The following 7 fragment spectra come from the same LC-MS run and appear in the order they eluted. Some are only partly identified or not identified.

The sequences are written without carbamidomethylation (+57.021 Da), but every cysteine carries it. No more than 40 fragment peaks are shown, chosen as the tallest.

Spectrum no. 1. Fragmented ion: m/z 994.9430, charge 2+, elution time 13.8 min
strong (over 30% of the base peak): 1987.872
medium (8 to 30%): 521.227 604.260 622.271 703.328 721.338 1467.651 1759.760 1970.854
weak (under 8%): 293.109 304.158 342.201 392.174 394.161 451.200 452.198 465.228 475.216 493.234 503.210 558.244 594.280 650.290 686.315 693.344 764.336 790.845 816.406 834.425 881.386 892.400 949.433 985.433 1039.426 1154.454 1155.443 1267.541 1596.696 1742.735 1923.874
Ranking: no peptide assigned

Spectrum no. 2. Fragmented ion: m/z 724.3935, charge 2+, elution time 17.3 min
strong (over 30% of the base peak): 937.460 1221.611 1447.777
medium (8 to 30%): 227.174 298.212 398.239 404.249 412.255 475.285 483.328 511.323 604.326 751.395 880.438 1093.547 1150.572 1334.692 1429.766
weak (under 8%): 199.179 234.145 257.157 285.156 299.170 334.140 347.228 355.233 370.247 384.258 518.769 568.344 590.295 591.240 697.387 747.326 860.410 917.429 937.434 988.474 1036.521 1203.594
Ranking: {"LIQKGNDAIFNSK": "50%"}
Peak annotations: 234.145: y2, 1093.547: y10, 1221.611: y11, 1334.692: y12, 227.174: b2, 355.233: b3, 483.328: b4, 1203.594: y11-18, 751.395: b7-18, 199.179: a2, 1447.777: parent

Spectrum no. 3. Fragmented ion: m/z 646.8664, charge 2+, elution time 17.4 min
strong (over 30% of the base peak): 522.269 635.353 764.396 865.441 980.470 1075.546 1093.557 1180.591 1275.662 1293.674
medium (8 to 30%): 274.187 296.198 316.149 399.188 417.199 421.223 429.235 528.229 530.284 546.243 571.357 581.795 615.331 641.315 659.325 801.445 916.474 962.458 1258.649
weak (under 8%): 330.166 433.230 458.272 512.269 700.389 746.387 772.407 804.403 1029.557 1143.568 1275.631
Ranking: {"ISDTIKPSYIR": "60%"}
Peak annotations: 635.353: y5, 316.149: b3, 417.199: b4, 530.284: b5, 399.188: b4-18, 512.269: b5-18

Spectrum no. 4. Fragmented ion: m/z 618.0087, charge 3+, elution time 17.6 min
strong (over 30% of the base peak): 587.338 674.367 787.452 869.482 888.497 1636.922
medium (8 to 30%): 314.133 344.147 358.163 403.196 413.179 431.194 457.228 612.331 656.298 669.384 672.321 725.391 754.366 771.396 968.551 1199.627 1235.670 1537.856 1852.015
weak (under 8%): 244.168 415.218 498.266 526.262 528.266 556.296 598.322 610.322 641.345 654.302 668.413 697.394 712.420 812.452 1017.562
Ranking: no reliable match

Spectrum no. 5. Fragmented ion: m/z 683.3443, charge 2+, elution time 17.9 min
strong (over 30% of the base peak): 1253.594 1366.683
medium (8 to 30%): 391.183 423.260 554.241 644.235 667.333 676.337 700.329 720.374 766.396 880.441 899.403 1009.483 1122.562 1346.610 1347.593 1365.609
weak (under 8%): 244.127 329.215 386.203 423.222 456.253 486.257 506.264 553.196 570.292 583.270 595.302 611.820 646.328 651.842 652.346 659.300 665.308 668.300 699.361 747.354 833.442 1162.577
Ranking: unassigned

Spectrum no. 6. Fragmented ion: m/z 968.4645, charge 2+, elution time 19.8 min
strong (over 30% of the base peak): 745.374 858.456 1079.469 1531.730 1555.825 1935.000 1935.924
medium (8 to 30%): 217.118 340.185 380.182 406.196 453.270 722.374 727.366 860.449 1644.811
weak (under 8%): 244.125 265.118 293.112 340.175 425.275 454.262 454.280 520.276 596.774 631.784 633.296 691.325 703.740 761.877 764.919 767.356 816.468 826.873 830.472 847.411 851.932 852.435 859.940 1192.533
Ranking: unassigned

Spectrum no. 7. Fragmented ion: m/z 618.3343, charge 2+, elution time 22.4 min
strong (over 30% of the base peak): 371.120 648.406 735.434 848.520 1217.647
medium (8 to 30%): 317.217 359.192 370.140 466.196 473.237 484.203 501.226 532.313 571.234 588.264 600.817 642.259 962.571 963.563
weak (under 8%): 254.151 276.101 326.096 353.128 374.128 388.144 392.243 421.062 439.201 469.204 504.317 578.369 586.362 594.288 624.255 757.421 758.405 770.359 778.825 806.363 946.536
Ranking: unidentified

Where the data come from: Species: Saccharomyces cerevisiae. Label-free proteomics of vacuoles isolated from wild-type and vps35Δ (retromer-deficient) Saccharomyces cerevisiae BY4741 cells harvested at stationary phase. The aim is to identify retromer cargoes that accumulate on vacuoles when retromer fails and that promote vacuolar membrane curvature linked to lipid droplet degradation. The sample: strain: BY4741; material: isolated vacuoles; genotype: wild type; time: stationary phase. Protease for the digest: trypsin.